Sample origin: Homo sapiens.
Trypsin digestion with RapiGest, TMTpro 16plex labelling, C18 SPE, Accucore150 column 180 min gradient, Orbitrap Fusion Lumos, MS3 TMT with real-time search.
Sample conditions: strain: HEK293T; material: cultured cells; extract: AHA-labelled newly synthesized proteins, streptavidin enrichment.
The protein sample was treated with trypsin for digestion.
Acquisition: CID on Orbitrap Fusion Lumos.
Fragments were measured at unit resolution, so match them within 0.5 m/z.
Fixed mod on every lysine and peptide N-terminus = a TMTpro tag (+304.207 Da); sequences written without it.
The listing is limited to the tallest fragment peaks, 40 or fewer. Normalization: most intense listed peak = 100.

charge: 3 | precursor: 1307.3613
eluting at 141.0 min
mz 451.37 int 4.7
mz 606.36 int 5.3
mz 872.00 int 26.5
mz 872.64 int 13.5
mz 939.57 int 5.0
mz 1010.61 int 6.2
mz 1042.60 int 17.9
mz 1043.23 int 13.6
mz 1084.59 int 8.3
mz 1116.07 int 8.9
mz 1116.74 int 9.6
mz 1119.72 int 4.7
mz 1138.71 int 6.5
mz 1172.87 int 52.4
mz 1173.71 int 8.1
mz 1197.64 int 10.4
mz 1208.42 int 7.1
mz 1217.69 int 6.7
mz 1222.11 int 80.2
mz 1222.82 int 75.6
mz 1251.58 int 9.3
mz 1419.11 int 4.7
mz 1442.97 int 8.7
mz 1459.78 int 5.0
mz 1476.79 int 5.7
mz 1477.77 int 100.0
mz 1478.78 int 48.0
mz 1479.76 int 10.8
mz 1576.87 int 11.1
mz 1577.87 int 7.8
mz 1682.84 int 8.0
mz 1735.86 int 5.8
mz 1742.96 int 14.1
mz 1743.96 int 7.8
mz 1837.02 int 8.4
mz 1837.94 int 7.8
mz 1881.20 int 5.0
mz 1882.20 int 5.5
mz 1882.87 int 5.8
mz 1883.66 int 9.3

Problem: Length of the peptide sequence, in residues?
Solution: 25 residues long.

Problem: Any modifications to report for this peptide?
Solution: No, none.

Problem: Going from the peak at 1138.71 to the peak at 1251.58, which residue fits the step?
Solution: Gap: 112.87 | Match: leucine or isoleucine (L/I) | Residue mass: 113.08

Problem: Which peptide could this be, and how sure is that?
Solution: WDEYGEIIKPEDFLVPELQATEEEK - 99%

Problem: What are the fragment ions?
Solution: y1+ = 451.37 | b2+ = 606.36 | b9++ = 872.00 | y5+ = 939.57 | y6+ = 1010.61 | b12++ = 1042.60 | b6+ = 1084.59 | b13++ = 1116.07 | y7+ = 1138.71 | b14++ = 1172.87 | b7+ = 1197.64 | b15++ = 1222.11 | y8+ = 1251.58 | y19++ = 1419.11 | y10-H2O+ = 1459.78 | y10+ = 1477.77 | y10+ isotope = 1478.78 | y11+ = 1576.87 | y11+ isotope = 1577.87 | b24++ = 1735.86 | b9+ = 1742.96 | b9+ isotope = 1743.96 | y13+ = 1837.02 | y13+ isotope = 1837.94